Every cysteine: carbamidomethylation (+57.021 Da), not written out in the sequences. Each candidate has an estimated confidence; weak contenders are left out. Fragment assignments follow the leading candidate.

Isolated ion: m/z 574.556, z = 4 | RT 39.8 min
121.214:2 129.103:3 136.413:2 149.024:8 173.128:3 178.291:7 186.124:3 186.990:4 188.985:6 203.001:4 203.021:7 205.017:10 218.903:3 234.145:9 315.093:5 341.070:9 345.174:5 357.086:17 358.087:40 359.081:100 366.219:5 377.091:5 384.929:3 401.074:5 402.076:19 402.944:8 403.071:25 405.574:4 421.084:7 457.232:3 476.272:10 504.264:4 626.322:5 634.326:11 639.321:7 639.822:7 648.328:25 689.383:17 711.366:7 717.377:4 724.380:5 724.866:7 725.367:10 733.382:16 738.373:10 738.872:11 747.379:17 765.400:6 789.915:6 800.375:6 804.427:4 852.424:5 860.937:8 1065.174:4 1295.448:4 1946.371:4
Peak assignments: 234.145 -> y2 +SK, 476.272 -> y4 +LE, 689.383 -> y6 +NV, 648.328 -> b12++, 747.379 -> b14++ +PT, 860.937 -> b16++ +IN, 129.103 -> y1-H2O, 345.174 -> y3-H2O, 639.321 -> b12-H2O++, 738.373 -> b14-H2O++, 852.424 -> b16-NH3++, 639.822 -> b12-H2O++ isotope, 738.872 -> b14-H2O++ isotope
Proposed peptide: GRLPNNS[Formyl]SRPSTPTINVLESK
Match confidence: 10%
Lower-ranked matches: GRLPNNSS[Formyl]RPSTPTINVLESK (confidence 10%); GRLPNNSSRPS[Formyl]TPTINVLESK (confidence 10%); [Formyl]-GRLPNNSSRPSTPTINVLESK (confidence 5%)
These differ only in where the modification sits.
Precursor neutral mass: 2294.195 Da

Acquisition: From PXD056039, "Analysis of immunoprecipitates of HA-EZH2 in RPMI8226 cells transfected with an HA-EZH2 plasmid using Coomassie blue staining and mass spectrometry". Sample organism: Homo sapiens. The sample: strain: RPMI8226; material: myeloma cell line immunoprecipitate; genotype: transfected with HA-EZH2 plasmid; treatment: anti-HA immunoprecipitation (bait HA-EZH2); extract: anti-HA immunoprecipitate, SDS-PAGE gel band, trypsin digest. The proteins had been digested by trypsin. Run on LTQ Orbitrap, fragmented with HCD.